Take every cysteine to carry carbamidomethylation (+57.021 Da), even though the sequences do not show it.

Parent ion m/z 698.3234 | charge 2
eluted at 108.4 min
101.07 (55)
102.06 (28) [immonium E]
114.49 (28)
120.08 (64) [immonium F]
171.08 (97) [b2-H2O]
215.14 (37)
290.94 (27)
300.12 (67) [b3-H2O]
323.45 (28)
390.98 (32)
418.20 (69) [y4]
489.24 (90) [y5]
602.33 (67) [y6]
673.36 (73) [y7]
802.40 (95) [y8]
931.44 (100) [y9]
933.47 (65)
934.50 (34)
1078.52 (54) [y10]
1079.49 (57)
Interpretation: STEFEEAIAGGER
Assignment confidence: 99%
Mass error: +0.6 ppm
Share of listed intensity explained: 69%
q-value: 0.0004
Protein match: Sec16 Sec23-binding domain-containing protein (LOC112283956, A0A2K1LA85)
Position in protein: 419-431
Taxon: Physcomitrium patens
Observed mass: 1394.632 Da

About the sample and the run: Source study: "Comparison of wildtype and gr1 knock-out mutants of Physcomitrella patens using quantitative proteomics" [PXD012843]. Source species: Physcomitrium patens. Conditions of this sample: material: protonema; treatment: low light; mixed genotypes: wild type background (plastid roGFP2 sensor line) and gr1 knockout. The digesting enzyme was trypsin. Fragment spectra were generated by HCD and measured on Q Exactive.